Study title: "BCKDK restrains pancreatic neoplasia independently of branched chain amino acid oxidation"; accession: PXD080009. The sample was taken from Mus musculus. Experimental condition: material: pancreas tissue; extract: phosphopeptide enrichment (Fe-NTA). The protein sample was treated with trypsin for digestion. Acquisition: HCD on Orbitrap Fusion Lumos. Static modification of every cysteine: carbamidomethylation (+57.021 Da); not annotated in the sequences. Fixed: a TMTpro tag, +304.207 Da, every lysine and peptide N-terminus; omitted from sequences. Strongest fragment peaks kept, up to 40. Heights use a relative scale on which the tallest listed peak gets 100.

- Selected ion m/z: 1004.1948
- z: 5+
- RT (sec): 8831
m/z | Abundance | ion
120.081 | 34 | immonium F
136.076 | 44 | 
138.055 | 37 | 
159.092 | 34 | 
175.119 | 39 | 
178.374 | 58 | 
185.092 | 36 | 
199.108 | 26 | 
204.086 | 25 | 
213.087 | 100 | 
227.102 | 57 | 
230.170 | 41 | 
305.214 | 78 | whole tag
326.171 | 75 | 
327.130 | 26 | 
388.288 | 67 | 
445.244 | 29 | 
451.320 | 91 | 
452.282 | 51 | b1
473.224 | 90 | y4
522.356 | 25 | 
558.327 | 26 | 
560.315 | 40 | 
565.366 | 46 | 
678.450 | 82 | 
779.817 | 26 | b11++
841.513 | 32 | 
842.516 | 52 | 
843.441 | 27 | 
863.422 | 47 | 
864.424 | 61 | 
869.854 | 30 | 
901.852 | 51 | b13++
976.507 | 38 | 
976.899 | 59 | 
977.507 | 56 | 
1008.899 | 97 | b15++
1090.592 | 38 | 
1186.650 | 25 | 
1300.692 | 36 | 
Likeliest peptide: FSEM[Oxidation]MDHMGGDEDVDLPEVDGADDDS[Phospho]QDS[Phospho]DDEKMPDLE selected as M+2 (confidence 30%) or FSEMM[Oxidation]DHMGGDEDVDLPEVDGADDDS[Phospho]QDS[Phospho]DDEKMPDLE selected as M+2 (confidence 20%) or FSEMMDHM[Oxidation]GGDEDVDLPEVDGADDDS[Phospho]QDS[Phospho]DDEKMPDLE selected as M+2 (confidence 5%) or other (confidence 45%)